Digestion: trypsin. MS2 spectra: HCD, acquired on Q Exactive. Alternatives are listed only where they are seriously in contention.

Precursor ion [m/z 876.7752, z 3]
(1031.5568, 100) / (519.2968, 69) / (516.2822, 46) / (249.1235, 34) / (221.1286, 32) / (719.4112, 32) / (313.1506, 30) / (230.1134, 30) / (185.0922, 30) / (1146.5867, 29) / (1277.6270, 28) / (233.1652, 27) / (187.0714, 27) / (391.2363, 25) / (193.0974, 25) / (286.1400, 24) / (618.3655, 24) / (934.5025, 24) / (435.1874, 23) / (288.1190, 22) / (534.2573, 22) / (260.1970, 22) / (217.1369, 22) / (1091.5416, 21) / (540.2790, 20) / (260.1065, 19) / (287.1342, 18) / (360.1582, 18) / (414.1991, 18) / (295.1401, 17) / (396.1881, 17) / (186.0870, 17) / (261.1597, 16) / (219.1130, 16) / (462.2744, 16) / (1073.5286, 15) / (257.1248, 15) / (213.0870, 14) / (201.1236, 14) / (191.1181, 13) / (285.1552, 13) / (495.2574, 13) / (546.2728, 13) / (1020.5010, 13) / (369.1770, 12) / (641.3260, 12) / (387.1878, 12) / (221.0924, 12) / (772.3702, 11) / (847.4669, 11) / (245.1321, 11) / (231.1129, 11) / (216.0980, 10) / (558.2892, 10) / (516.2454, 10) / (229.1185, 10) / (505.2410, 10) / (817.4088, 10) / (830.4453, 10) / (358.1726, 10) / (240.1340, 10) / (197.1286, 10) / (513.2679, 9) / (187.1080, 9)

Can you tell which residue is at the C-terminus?
K, lysine.

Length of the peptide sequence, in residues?
It has 25 residues.

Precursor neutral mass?
2627.304 Da [(m/z − 1.00728) × 3].

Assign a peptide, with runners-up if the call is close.
FTGEVSLTGQAFIMDPSQTVGAMLK
Probability: 99%
Not ruled out: n/a

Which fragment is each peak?
185.0922 -> internal PS; 186.0870 -> internal GQ; 187.0714 -> internal GE; 187.1080 -> internal VS; 191.1181 -> internal AF-CO; 201.1236 -> internal SL; 213.0870 -> internal DP; 216.0980 -> internal SQ; 217.1369 -> internal IM-CO; 219.1130 -> internal AF; 221.1286 -> a2; 229.1185 -> internal EV; 230.1134 -> internal QT; 231.1129 -> b2-H2O; 233.1652 -> internal FI-CO; 245.1321 -> internal IM; 249.1235 -> b2; 257.1248 -> internal GQA; 260.1065 -> internal GAM; 260.1970 -> y2; 261.1597 -> internal FI; 286.1400 -> internal GEV; 287.1342 -> internal TGQ; 288.1190 -> internal TGE; 295.1401 -> internal PSQ-H2O; 313.1506 -> internal PSQ; 358.1726 -> internal TGQA; 360.1582 -> internal IMD; 387.1878 -> internal TGEV; 391.2363 -> y3; 414.1991 -> internal PSQT; 435.1874 -> b4; 462.2744 -> y4; 513.2679 -> internal PSQTV; 516.2454 -> b5-H2O; 516.2822 -> y10^2+; 519.2968 -> y5; 534.2573 -> b5; 618.3655 -> y6; 719.4112 -> y7; 817.4088 -> b8-H2O; 830.4453 -> y8-NH3; 847.4669 -> y8; 934.5025 -> y9; 1020.5010 -> b10; 1031.5568 -> y10; 1073.5286 -> b11-H2O; 1091.5416 -> b11; 1146.5867 -> y11; 1277.6270 -> y12

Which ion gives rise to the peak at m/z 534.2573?
mz=534.2573; ion=b5; description=the first 5 residues (FTGEV), charge 1+

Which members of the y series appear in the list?
y2, y3, y4, y5, y6, y7, y8, y9, y10, y11 and y12.